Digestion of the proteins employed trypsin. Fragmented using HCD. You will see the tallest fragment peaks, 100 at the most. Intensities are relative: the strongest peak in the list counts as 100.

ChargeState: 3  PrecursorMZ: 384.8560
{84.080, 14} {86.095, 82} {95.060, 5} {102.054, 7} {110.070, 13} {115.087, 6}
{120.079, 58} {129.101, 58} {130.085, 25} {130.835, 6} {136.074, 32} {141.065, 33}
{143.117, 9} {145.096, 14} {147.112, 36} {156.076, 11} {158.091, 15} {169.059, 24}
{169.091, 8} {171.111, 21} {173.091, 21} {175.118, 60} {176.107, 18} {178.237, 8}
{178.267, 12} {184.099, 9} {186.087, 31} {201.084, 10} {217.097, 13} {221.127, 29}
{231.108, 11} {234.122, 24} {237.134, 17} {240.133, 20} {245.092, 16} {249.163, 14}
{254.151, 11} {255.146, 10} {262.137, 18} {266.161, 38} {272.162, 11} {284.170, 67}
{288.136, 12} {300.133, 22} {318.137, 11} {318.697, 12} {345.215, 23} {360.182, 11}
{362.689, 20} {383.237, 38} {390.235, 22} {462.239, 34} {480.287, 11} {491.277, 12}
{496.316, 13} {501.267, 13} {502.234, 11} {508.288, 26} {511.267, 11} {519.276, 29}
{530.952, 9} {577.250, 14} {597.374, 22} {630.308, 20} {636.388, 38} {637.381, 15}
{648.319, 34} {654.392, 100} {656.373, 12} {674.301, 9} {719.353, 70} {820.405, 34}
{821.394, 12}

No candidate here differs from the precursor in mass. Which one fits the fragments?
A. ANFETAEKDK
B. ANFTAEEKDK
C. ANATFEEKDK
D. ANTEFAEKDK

Answer: B
Matched b and y ions: 6 for A, 9 for B, 6 for C and 5 for D.

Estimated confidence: 0.99
Labelled peaks:
mz,ion
719.353,y6
129.101,y1-18
120.079,imm F
147.112,y1
648.319,y5
820.405,y7
186.087,b2
519.276,y4
130.085,y1-17
169.059,b2-17
390.235,y3
630.308,y5-18
262.137,y2
158.091,a2
84.080,imm K-17
501.267,y4-18
360.182,y6(2+)
102.054,imm E